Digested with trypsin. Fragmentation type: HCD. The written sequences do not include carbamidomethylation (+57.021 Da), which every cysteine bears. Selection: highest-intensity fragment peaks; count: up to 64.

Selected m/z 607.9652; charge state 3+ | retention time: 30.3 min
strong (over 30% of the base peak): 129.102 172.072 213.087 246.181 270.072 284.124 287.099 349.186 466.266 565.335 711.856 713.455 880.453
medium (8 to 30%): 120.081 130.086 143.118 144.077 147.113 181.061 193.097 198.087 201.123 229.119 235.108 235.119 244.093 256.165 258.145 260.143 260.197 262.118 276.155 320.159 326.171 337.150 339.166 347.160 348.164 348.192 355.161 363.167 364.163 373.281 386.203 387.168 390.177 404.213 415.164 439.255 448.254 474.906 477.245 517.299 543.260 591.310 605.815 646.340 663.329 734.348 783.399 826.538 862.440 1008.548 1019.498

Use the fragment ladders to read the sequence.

The precursor's neutral mass is 1820.874 Da, given m/z 607.9652 and charge 3+.

y ions: C-terminus first, starting mass water plus a proton (19.018):
y1 147.113: +128.095 = K
y2 276.155: +129.042 = E
y3 404.213: +128.058 = Q
y4 517.299: +113.086 = L/I
y5 646.340: +129.041 = E
y6 783.399: +137.059 = H
y7 880.453: +97.054 = P
y8 1008.548: +128.095 = K
Step from the last y ion to MH+: 813.33 = an unread stretch

The b-ion series, read from the N-terminus, with a start of 1.007 (one proton):
b? 172.072: +171.065 = perhaps G + N (order unknown)
b? 287.099: +115.027 = D

Across the two ladders, b 287.099 to the complement of y 1008.548: 527.24 = an unread stretch

Partial sequence: [gap 171.065]D[gap 527.24]KPHELQEK. L is written for L/I.

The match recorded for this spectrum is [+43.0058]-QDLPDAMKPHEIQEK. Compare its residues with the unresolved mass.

[+43.0058]-Q weighs 171.064, for the gap of 171.065.
LPDAM weighs 527.241, for the gap of 527.24.
The peptide's calculated mass is 1820.873 Da.

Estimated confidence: 0.99
What each peak is:
| m/z | ion |
|---|---|
| 147.113 | y1 |
| 276.155 | y2 |
| 404.213 | y3 |
| 517.299 | y4 |
| 646.340 | y5 |
| 783.399 | y6 |
| 880.453 | y7 |
| 1008.548 | y8 |
| 605.815 | y10++ |
| 663.329 | y11++ |
| 711.856 | y12++ |
| 474.906 | y12+++ |
| 172.072 | b1 |
| 287.099 | b2 |
| 129.102 | y1-H2O |
| 130.086 | y1-NH3 |
| 258.145 | y2-H2O |
| 386.203 | y3-H2O |
| 862.440 | y7-H2O |
| 270.072 | b2-NH3 |
| 144.077 | a1 |
| 284.124 | internal-PDA |
| 326.171 | internal-DLP |
| 364.163 | internal-PHE |
| 415.164 | internal-PDAM |
| 477.245 | internal-PHEI |
| 543.260 | internal-PDAMK |
| 734.348 | internal-PHEIQE |